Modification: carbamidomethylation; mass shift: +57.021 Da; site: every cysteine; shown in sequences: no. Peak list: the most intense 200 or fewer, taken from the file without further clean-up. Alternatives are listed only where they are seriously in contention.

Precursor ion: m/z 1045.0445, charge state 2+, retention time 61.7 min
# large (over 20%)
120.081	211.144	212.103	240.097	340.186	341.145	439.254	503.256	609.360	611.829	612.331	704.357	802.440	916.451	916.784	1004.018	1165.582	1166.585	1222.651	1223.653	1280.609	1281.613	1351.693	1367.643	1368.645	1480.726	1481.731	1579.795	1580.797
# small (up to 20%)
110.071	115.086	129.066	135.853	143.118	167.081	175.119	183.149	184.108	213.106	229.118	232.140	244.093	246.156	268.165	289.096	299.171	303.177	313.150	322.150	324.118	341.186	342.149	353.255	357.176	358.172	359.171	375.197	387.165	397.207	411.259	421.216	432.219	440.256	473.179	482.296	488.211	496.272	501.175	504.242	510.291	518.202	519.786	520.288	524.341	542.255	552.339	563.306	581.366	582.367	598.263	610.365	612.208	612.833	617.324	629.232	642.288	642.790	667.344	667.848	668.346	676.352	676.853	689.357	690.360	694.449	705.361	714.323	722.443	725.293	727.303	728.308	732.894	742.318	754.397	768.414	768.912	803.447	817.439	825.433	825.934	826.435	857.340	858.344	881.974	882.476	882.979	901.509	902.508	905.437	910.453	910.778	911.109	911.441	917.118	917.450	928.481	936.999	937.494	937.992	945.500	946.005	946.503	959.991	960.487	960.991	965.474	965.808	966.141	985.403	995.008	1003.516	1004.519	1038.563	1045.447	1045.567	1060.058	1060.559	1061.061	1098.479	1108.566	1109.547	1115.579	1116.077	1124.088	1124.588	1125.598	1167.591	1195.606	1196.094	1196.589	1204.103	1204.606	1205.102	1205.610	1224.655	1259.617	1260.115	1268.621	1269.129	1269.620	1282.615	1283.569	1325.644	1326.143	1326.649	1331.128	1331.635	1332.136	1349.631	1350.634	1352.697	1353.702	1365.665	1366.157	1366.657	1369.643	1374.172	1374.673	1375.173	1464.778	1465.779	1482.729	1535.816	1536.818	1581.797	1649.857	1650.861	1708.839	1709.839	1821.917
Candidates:
1) GLPLEVISN[+0.9840]GYQISLEEAR: 99%
Chemical formula: C92H149N23O32; Monoisotopic mass: 2088.0739 Da; Precursor mass error: +0.3 ppm; Share of listed intensity explained: 35%; Cleavages seen: 17 of 18; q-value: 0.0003; Observed mass: 2088.074 Da
Peak assignments: 143.118 a(2), 175.119 y(1), 246.156 y(2), 268.165 b(3), 340.186 int. PLE, 341.186 int. PLE M+1, 358.172 y(3)-NH3, 375.197 y(3), 439.254 int. PLEV, 440.256 int. PLEV M+1, 482.296 a(5), 504.242 y(4), 510.291 b(5), 552.339 int. PLEVI, 581.366 a(6), 582.367 a(6) M+1, 609.360 b(6), 610.365 b(6) M+1, 617.324 y(5), 694.449 a(7), 704.357 y(6), 705.361 y(6) M+1, 722.443 b(7), 817.439 y(7), 928.481 y(8)-NH3, 945.500 y(8), 946.503 y(8) M+1, 959.991 y(17) 2+, 960.487 y(17) 2+ M+1, 960.991 y(17) 2+ M+2, 1108.566 y(9), 1165.582 y(10), 1166.585 y(10) M+1, 1167.591 y(10) M+2, 1280.609 y(11), 1281.613 y(11) M+1, 1282.615 y(11) M+2, 1349.631 y(12)-H2O, 1350.634 y(12)-H2O M+1, 1367.643 y(12), 1368.645 y(12) M+1, 1369.643 y(12) M+2, 1480.726 y(13), 1481.731 y(13) M+1, 1482.729 y(13) M+2, 1579.795 y(14), 1580.797 y(14) M+1, 1581.797 y(14) M+2, 1708.839 y(15), 1709.839 y(15) M+1, 1821.917 y(16)

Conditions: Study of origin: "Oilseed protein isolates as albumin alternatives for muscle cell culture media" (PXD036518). Conditions of this sample: organism: Brassica napus; material: rapeseed protein isolate; extract: alkaline extraction, acid precipitation, soluble at pH 7.2, ultrafiltration 3 kDa. The digest was prepared with trypsin. Acquisition details: instrument Orbitrap Exploris 480, fragmentation HCD.